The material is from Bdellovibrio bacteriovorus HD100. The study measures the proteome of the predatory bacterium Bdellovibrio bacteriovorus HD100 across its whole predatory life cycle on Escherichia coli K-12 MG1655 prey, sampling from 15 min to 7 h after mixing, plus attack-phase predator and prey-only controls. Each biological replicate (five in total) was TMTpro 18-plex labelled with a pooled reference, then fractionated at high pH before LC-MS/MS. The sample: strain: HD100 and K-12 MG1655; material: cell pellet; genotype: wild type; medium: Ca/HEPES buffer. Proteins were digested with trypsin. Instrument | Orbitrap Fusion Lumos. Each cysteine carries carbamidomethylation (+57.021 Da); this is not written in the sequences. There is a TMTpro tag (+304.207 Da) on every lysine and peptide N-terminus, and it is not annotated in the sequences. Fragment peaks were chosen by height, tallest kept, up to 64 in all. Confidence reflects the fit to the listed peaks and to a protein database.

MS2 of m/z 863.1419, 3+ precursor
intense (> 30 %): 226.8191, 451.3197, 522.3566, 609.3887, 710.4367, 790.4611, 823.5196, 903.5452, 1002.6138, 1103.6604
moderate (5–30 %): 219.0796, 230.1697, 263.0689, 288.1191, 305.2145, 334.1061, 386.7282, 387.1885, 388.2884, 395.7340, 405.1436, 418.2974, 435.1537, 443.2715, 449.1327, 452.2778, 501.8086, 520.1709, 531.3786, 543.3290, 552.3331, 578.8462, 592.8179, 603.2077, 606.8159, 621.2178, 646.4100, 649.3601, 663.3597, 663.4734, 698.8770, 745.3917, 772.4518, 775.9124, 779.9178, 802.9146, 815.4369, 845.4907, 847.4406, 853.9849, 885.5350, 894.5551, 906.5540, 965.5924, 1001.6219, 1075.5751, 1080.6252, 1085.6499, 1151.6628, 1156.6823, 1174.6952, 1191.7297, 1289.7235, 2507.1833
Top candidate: ILDGSIVTADM[+15.9949]ADAAITSAK - near certain
Molecular formula: C99[13C]14H193N23[15N]4O38S
Intensity explained: 67%
Cleavages seen: 18 of 19
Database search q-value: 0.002
Protein match: Cell wall surface anchor family protein (Bd2872, Q6MJA9)
Taxon: Bdellovibrio bacteriovorus
Precursor neutral mass: 2586.404 Da
Order not fixed by the main ion series: G4-S5
Fragment assignments: 451.3197 -> y1, 522.3566 -> y2, 609.3887 -> y3, 710.4367 -> y4, 823.5196 -> y5, 894.5551 -> y6, 965.5924 -> y7, 1080.6252 -> y8, 1151.6628 -> y9, 418.2974 -> b1, 531.3786 -> b2, 646.4100 -> b3, 790.4611 -> b5, 903.5452 -> b6, 1002.6138 -> b7, 1103.6604 -> b8, 1174.6952 -> b9, 1289.7235 -> b10, 772.4518 -> b5-H2O, 885.5350 -> b6-H2O, 1085.6499 -> b8-H2O, 1156.6823 -> b9-H2O, 219.0796 -> M[+15.9949]A internal, 263.0689 -> DM[+15.9949] internal, 288.1191 -> TAD internal, 334.1061 -> ADM[+15.9949] internal, 387.1885 -> VTAD internal, 405.1436 -> ADM[+15.9949]A internal, 435.1537 -> TADM[+15.9949] internal, 449.1327 -> DM[+15.9949]AD internal, 305.2145 -> intact tag